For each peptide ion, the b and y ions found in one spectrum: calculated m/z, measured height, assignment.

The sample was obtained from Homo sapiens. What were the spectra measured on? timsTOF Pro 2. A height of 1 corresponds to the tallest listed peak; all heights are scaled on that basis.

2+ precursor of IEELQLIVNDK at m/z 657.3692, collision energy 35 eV
- 243.134 0.39 [b2]
- 372.177 0.55 [b3]
- 376.183 0.20 [y3]
- 475.251 0.71 [y4]
- 485.261 0.22 [b4]
- 588.335 1.00 [y5]
- 613.319 0.26 [b5]
- 701.419 0.34 [y6]
- 726.403 0.21 [b6]
- 829.478 0.34 [y7]
- 839.487 0.43 [b7]
- 942.562 0.71 [y8]
- 1071.604 0.16 [y9]
- 1200.647 0.16 [y10]

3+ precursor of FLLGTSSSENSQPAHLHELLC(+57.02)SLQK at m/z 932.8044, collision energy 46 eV
- 261.160 1.00 [b2]
- 374.244 0.50 [b3]
- 431.265 0.64 [b4]
- 475.287 0.37 [y4]
- 564.298 0.41 [y9^2]
- 619.345 0.35 [b6]
- 635.318 0.34 [y5]
- 773.414 0.70 [y13^2]
- 835.413 0.64 [b16^2]
- 837.443 0.71 [y14^2]
- 880.959 0.64 [y15^2]
- 937.981 0.60 [y16^2]
- 1046.018 0.91 [y18^2]
- 1089.534 0.28 [y19^2]
- 1123.527 0.41 [b11]
- 1212.085 0.84 [y22^2]
- 1268.627 0.64 [y23^2]

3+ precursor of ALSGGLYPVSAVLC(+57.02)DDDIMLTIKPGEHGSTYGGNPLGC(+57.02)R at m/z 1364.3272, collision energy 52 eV
- 499.287 1.00 [b6]
- 662.351 0.33 [b7]
- 830.394 0.55 [y8]
- 945.504 0.39 [b10]
- 950.460 0.55 [y18^2]
- 1016.541 0.47 [b11]
- 1358.682 0.53 [b26^2]
- 1375.617 0.36 [y13]
- 1488.686 0.65 [y27^2]
- 1618.778 0.64 [b16]
- 1666.789 0.38 [y31^2]

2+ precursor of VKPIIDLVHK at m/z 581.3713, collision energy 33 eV
- 383.240 0.53 [y3]
- 496.324 0.45 [y4]
- 611.351 0.31 [y5]
- 724.435 1.00 [y6]
- 837.519 0.23 [y7]
- 878.571 0.25 [b8]
- 934.572 0.27 [y8]

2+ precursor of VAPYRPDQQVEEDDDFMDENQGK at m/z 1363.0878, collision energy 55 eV
- 446.236 1.00 [y4]
- 575.278 0.81 [y5]
- 690.305 0.42 [y6]
- 799.410 0.37 [b7]
- 968.414 0.81 [y8]

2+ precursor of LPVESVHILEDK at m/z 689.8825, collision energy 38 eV
- 504.266 0.61 [y4]
- 526.287 0.75 [b5]
- 617.350 0.54 [y5]
- 754.409 0.61 [y6]
- 762.414 0.63 [b7]
- 853.478 0.89 [y7]
- 940.510 1.00 [y8]
- 988.583 0.30 [b9]
- 1069.552 0.39 [y9]
- 1117.625 0.42 [b10]
- 1168.621 0.66 [y10]
- 1232.652 0.24 [b11]

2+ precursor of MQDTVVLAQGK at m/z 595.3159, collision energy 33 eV
- 260.106 0.31 [b2]
- 332.193 0.15 [y3]
- 375.133 0.31 [b3]
- 403.230 0.26 [y4]
- 476.181 0.25 [b4]
- 516.314 0.33 [y5]
- 575.249 0.29 [b5]
- 615.382 1.00 [y6]
- 714.451 0.16 [y7]
- 787.402 0.35 [b7]
- 815.499 0.15 [y8]
- 930.525 0.47 [y9]
- 1058.584 0.27 [y10]

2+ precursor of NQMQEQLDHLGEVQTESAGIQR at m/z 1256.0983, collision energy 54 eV
- 374.149 1.00 [b3]
- 544.320 0.54 [y5]
- 631.352 0.56 [y6]
- 872.393 0.71 [b7]
- 987.420 0.48 [b8]
- 1217.612 0.36 [y11]

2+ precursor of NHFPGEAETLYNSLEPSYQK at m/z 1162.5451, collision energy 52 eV
- 399.178 0.80 [b3]
- 622.320 0.59 [y5]
- 751.362 0.16 [y6]
- 882.374 0.65 [b8]
- 983.422 1.00 [b9]
- 1065.521 0.53 [y9]
- 1228.584 0.16 [y10]
- 1373.612 0.80 [b12]

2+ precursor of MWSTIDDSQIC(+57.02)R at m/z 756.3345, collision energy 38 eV
- 318.127 0.57 [b2]
- 335.150 0.33 [y2]
- 405.159 0.41 [b3]
- 448.234 0.05 [y3]
- 506.207 0.62 [b4]
- 576.292 0.35 [y4]
- 663.324 0.29 [y5]
- 734.318 0.39 [b6]
- 778.351 0.98 [y6]
- 893.378 0.38 [y7]
- 1006.462 0.33 [y8]
- 1107.510 1.00 [y9]
- 1194.542 0.75 [y10]
- 1380.621 0.54 [y11]